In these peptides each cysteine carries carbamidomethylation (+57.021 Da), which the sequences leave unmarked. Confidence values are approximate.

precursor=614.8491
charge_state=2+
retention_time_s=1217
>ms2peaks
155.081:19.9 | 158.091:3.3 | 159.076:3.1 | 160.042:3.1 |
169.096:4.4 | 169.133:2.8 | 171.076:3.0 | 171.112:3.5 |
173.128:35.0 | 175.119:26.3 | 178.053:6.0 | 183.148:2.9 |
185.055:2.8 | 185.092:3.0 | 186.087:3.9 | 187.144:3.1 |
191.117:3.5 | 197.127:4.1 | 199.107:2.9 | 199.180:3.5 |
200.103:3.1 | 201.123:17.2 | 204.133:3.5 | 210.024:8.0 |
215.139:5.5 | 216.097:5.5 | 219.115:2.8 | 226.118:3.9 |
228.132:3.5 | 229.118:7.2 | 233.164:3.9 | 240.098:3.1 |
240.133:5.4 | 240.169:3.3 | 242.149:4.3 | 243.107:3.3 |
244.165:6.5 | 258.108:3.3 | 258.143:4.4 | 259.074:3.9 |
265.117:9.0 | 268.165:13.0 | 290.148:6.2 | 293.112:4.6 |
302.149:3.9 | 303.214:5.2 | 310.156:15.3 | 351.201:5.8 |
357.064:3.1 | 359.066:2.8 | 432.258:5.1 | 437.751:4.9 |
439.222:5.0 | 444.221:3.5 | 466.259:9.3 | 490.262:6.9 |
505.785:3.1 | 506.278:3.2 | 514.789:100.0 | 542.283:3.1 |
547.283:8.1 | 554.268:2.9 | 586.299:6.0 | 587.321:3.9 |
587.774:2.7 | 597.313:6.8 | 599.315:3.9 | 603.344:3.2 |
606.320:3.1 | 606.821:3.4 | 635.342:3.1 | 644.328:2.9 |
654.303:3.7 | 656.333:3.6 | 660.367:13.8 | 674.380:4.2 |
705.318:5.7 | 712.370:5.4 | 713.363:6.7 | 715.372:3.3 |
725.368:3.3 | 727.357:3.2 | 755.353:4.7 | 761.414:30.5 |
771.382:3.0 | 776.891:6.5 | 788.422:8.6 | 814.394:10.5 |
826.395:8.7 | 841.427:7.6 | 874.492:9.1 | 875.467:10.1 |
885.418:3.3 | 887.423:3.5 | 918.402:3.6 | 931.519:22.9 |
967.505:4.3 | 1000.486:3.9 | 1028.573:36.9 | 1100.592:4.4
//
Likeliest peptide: SLPGITIDEKR (possible) or SLPGLTIDEKR (possible)
These differ only by I and L, which have the same mass.
Precursor neutral mass: 1227.684 Da
Assigned peaks for the first candidate: 155.081: internal-PG; 158.091: y1-NH3; 171.112: internal-GI; 173.128: a2; 175.119: y1; 187.144: internal-IT-CO; 197.127: internal-IT-H2O; 201.123: b2; 215.139: internal-IT; 229.118: internal-ID; 240.133: internal-EK-H2O; 258.143: internal-EK; 268.165: internal-LPG; 303.214: y2; 432.258: y3; 437.751: y7^2+; 466.259: y8^2+; 505.785: y9-H2O^2+; 506.278: y9-NH3^2+; 514.789: y9^2+; 547.283: y4; 660.367: y5; 761.414: y6; 874.492: y7; 931.519: y8; 1028.573: y9

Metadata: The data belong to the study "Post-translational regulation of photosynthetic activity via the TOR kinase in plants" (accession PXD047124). The sample comes from Nicotiana benthamiana. The sample: material: leaf; treatment: biotin labelling; extract: streptavidin enrichment of biotinylated proteins. Cleavage enzyme: trypsin. The instrument was Q Exactive, and the fragmentation method was HCD.